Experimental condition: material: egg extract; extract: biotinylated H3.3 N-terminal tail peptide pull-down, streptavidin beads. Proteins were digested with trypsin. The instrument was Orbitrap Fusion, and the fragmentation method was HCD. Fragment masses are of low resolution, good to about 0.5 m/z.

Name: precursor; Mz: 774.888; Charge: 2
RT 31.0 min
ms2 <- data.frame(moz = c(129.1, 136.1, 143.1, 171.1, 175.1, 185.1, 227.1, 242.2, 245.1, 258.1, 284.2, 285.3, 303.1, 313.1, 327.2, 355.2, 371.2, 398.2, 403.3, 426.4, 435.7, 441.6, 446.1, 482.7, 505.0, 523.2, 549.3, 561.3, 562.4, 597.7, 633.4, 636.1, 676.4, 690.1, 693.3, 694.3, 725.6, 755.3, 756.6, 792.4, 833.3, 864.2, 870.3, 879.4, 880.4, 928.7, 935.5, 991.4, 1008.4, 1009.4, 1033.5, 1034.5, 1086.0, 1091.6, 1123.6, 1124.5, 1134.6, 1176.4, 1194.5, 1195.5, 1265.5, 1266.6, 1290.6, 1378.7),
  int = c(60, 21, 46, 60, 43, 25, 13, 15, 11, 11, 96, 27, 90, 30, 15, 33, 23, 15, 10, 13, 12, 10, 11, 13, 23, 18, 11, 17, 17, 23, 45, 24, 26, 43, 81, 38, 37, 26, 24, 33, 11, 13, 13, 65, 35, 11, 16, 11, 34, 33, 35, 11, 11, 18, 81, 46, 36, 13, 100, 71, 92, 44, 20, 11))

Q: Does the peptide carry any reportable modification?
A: No modifications to list.

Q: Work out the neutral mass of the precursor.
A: Take the m/z, subtract 1.00728, multiply what remains by 2, and you get 1547.761 Da.

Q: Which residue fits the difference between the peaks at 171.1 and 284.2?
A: The step is 113.1; leucine or isoleucine (L/I) has residue mass 113.1 and matches it.

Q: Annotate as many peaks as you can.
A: 143.1 a2 | 171.1 b2 | 175.1 y1 | 284.2 b3 | 303.1 y2 | 327.2 a4 | 355.2 b4 | 398.2 a5 | 505.0 y9^2 | 523.2 b6-H2O | 549.3 y4 | 562.4 y10^2 | 597.7 y11^2 | 633.4 y12^2 | 690.1 y13^2 | 693.3 y6 | 694.3 y6 13C | 792.4 y7 | 879.4 y8 | 880.4 y8 13C | 991.4 y9-NH3 | 1008.4 y9 | 1123.6 y10 | 1124.5 y10 13C | 1176.4 y11-H2O | 1194.5 y11 | 1195.5 y11 13C | 1265.5 y12 | 1266.6 y12 13C | 1378.7 y13

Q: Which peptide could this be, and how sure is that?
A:
  GILAADESVGSMDKR - 99%

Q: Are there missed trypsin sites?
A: After K14; 1 in total.

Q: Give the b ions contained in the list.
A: b2, b3 and b4.

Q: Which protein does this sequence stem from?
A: Fructose-bisphosphate aldolase (aldoc.L, Q9PSX0), residues 29 to 43; it is shared, with other genes numbering 1.